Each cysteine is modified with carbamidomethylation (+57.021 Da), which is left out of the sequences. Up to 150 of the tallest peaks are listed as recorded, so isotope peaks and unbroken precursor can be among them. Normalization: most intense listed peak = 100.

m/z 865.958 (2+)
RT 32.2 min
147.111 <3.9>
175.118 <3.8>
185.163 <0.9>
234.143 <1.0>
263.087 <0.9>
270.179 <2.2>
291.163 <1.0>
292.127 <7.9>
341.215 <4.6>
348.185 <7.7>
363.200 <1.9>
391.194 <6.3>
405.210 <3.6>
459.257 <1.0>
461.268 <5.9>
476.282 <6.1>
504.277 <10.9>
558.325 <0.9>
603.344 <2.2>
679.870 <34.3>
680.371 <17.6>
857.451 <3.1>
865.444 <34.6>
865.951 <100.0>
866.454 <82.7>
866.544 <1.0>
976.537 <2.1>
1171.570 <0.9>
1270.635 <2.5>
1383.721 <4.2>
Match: VTGDPERPYGVVLGGSK (very high)
Modifications: none
Chemical formula: C76H123N21O25
Bond coverage: 8 of 16
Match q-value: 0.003
Observed mass: 1729.901 Da
Order not shown by the fragments: V1-D4, P5-R7, P8-V11
Peak labels:
147.111  y1
234.143  y2
270.179  int. VLG
291.163  y3
348.185  y4
461.268  y5
679.870  y13(2+)
680.371  y13(2+) M+1
865.951  p(2+)
866.454  p(2+) M+1
976.537  y10
1171.570  b11
1270.635  b12
1383.721  b13

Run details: Proteins were digested with trypsin. The mass spectrometer used for acquisition was Q Exactive HF.